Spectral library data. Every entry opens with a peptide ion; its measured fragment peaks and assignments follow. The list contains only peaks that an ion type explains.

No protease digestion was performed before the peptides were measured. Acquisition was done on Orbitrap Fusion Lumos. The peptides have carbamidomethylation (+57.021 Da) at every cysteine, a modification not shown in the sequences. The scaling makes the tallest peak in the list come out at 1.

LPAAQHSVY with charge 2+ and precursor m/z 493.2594
872.425/1.000 y8
592.282/0.465 PAAQHS internal
775.371/0.260 y7
505.246/0.223 y4
705.371/0.212 b7
687.352/0.179 b7-H2O
854.409/0.157 y8-H2O
182.081/0.115 y1
776.438/0.080 a8
183.149/0.078 a2
704.334/0.075 y6
136.076/0.071 immonium Y
211.144/0.062 b2
141.102/0.047 PA-CO internal
281.149/0.046 y2
169.097/0.045 PA internal
110.071/0.044 immonium H
368.192/0.043 PAAQ internal
408.197/0.037 AAQH internal
187.107/0.034 SV internal
618.334/0.033 b6
159.112/0.033 SV-CO internal
633.295/0.031 y5
757.360/0.031 y7-H2O
309.670/0.029 b6²⁺
487.231/0.026 y4-H2O
393.715/0.024 b8-H2O²⁺
804.432/0.021 b8
225.097/0.019 HS internal
424.192/0.019 AQHS internal
Confidence: 99%

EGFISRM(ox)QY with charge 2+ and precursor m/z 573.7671
700.307/1.000 y5
813.391/0.512 y6
636.309/0.408 y5-CH4SO
120.081/0.380 immonium F
683.281/0.293 y5-NH3
749.392/0.229 y6-CH4SO
334.139/0.201 b3
187.071/0.141 b2
613.275/0.113 y4
960.460/0.100 y7
796.364/0.096 y6-NH3
182.081/0.090 y1
136.076/0.086 immonium Y
947.439/0.084 b8-H2O
1017.480/0.083 y8
819.380/0.081 b7-H2O
169.061/0.071 b2-H2O
672.342/0.063 b6-H2O
896.458/0.059 y7-CH4SO
316.128/0.057 b3-H2O
519.233/0.056 SRM(ox)Q internal
965.447/0.052 b8
549.276/0.051 y4-CH4SO
293.113/0.049 y2-NH3
837.391/0.046 b7
596.249/0.044 y4-NH3
292.128/0.040 y2-H2O
690.353/0.036 b6
429.213/0.030 b4-H2O
102.055/0.027 a1
953.482/0.026 y8-CH4SO
391.175/0.024 SRM(ox) internal
901.451/0.024 b8-CH4SO
516.244/0.022 b5-H2O
159.076/0.021 a2
101.071/0.019 immonium Q
Confidence: 99%

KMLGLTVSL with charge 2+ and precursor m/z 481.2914
219.133/1.000 y2
743.446/0.624 b7
644.377/0.509 b6
626.367/0.479 b6-H2O
132.102/0.415 y1
543.330/0.303 b5
830.477/0.255 b8
725.435/0.250 b7-H2O
812.466/0.157 b8-H2O
201.123/0.152 y2-H2O
715.452/0.144 a7
373.225/0.085 b3
515.336/0.068 a5
385.244/0.060 LGLT internal
430.246/0.057 b4
187.107/0.052 VS internal
272.159/0.043 GLT internal
254.149/0.040 GLT-H2O internal
288.155/0.039 TVS internal
571.343/0.039 y6-H2O
616.382/0.038 a6
371.228/0.035 GLTV internal
302.152/0.034 MLG internal
355.214/0.028 b3-H2O
143.117/0.028 LG-CO internal
260.142/0.027 b2
318.201/0.024 y3
284.196/0.023 LGL internal
171.112/0.022 LG internal
159.112/0.020 VS-CO internal
802.484/0.019 a8
401.237/0.018 y4-H2O
Confidence: 99%

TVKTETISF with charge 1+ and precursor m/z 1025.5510
430.265/1.000 b4
642.344/0.932 b6-H2O
660.355/0.906 b6
332.144/0.804 TET internal
559.307/0.725 b5
314.134/0.718 TET-H2O internal
173.128/0.667 a2
755.428/0.630 b7-H2O
825.433/0.620 y7
460.239/0.567 KTET internal
541.297/0.562 b5-H2O
773.439/0.539 b7
412.254/0.520 b4-H2O
329.217/0.385 b3
201.123/0.380 b2
745.444/0.343 a7
359.191/0.324 KTE internal
445.228/0.264 TETI internal
341.181/0.241 KTE-H2O internal
860.471/0.225 b8
632.360/0.199 a6
253.118/0.198 y2
807.423/0.189 y7-H2O
1007.537/0.186 precursor-H2O
842.459/0.168 b8-H2O
531.312/0.152 a5
Confidence: 99%

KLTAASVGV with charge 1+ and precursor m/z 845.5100
485.307/1.000 b5
671.406/0.919 b7
572.338/0.772 b6
653.397/0.638 b7-H2O
643.412/0.630 a7
457.312/0.520 a5
554.327/0.500 b6-H2O
414.270/0.444 b4
331.160/0.370 TAAS internal
467.296/0.362 b5-H2O
827.494/0.329 precursor-H2O
244.128/0.320 TAA internal
728.431/0.294 b8
544.343/0.280 a6
242.185/0.236 b2
386.274/0.231 a4
343.232/0.219 b3
173.091/0.191 TA internal
357.212/0.185 LTAA internal
396.259/0.155 b4-H2O
214.191/0.152 a2
240.133/0.134 ASV-H2O internal
258.143/0.130 ASV internal
700.433/0.115 a8
710.416/0.103 b8-H2O
187.107/0.096 SV internal
329.180/0.087 AASV internal
Confidence: 99%

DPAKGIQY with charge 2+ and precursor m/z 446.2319
182.081/1.000 y1
136.076/0.938 immonium Y
554.327/0.572 a6
759.400/0.526 y7-NH3
582.324/0.502 b6
185.092/0.469 a2
293.112/0.441 y2-NH3
469.239/0.285 b5
662.346/0.258 y6-NH3
679.375/0.240 y6
292.128/0.222 y2-H2O
776.425/0.207 y7
213.087/0.205 b2
284.123/0.204 b3
710.382/0.202 b7
595.356/0.173 PAKGIQ internal
101.071/0.164 immonium Q
412.218/0.158 b4
467.296/0.142 PAKGI internal
297.191/0.139 PAK internal
299.170/0.106 GIQ internal
451.227/0.105 b5-H2O
608.338/0.093 y5
354.212/0.090 PAKG internal
370.244/0.075 AKGI internal
Confidence: 99%